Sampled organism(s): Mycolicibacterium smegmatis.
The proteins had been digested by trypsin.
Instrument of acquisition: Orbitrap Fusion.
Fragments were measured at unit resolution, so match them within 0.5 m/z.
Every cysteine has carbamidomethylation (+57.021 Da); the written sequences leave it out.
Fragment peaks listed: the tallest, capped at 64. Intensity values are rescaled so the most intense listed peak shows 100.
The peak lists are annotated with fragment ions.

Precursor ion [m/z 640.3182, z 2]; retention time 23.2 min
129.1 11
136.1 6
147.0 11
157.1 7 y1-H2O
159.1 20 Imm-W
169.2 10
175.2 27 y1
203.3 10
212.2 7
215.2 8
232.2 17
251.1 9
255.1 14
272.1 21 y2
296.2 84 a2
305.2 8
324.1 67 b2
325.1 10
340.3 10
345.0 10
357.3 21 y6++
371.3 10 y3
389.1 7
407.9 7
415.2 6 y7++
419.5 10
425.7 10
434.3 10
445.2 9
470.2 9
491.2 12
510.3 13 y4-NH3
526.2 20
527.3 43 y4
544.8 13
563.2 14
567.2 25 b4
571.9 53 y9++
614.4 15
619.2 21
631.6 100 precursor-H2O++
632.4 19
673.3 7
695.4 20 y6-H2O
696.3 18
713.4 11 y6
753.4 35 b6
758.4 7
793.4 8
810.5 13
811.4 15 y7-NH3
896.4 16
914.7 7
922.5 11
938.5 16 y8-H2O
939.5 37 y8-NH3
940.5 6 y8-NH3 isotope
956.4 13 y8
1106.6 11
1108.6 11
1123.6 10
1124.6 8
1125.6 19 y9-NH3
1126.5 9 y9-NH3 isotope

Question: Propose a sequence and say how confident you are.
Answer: HWQDADRVPR (confidence 0.99)

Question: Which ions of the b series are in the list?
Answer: b2, b4 and b6.

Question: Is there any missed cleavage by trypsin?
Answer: Yes, 1: after R7.

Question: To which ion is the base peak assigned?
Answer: Ion precursor-H2O++ is the peak at m/z 631.6: the whole peptide after loss of water.

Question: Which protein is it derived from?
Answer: Glucose-6-phosphate 1-dehydrogenase (zwf, A0QP90), residues 458 to 467.